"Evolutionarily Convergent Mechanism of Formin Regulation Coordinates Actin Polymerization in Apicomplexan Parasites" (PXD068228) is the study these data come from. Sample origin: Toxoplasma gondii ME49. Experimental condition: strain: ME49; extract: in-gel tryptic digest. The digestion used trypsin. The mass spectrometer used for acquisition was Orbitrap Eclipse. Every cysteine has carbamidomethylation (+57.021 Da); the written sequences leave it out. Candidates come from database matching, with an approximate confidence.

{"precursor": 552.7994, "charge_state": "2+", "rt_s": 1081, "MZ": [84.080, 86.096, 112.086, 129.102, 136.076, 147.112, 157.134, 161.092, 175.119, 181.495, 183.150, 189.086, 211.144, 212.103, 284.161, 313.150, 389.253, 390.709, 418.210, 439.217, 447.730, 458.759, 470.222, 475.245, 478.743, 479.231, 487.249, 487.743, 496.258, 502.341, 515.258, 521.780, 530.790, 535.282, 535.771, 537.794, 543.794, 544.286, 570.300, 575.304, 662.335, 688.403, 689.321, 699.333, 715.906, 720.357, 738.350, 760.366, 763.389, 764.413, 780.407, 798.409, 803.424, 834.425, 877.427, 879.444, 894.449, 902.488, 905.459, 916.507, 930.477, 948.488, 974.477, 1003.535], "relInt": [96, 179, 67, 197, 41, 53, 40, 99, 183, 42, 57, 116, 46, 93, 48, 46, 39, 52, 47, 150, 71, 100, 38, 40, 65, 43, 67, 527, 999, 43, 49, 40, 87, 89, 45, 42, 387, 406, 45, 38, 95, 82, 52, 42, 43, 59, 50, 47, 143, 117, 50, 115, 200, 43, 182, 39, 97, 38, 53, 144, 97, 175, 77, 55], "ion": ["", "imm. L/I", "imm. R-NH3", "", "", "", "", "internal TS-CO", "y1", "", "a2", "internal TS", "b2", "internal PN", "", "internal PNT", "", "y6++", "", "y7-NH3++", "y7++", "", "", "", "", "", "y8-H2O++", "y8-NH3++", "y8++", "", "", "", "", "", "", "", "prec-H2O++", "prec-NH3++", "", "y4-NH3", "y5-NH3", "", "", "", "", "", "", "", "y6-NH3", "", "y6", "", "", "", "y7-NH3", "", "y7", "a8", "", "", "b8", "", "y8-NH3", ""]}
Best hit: LPNTSFNRR
Match probability: 98%
Close rivals: n/a
Theoretical neutral mass: 1103.5836 Da
Mass error: +0.6 ppm
Share of listed intensity explained: 62%
Cleavages seen: 4 of 8
Source protein: Uncharacterized protein (TGME49_263320, A0A125YZ15)
Position in protein: 265-273
Protein's organism: Toxoplasma gondii